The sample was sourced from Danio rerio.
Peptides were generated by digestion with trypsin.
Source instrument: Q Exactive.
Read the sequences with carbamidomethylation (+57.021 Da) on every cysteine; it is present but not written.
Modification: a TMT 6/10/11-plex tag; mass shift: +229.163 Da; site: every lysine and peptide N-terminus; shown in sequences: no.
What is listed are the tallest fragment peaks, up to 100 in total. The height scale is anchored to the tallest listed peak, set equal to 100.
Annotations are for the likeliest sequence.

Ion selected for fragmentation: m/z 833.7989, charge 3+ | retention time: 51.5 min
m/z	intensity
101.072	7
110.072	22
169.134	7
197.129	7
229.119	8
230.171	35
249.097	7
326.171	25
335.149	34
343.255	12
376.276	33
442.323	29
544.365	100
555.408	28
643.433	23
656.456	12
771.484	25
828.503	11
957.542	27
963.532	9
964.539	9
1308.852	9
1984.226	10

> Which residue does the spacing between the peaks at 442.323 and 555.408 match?
For a gap of 113.085, the match is leucine or isoleucine (L/I), with residue mass 113.084.

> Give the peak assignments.
376.276: y1 +K, 544.365: y3 +PA, 643.433: y4 +V, 343.255: b1 +I, 442.323: b2 +V, 555.408: b3 +I, 656.456: b4 +T, 771.484: b5 +D, 828.503: b6 +G, 957.542: b7 +E, 169.134: internal-PV-28, 197.129: internal-PV, 229.119: internal-VE, 326.171: internal-VEP, 230.171: tag ion

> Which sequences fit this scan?
#1 IVITDGESTGTVEPVEVPAK | firm

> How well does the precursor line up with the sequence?
From the calculated m/z, 833.8035, an error of -5.5 ppm follows.

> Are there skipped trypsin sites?
Missed sites: 0.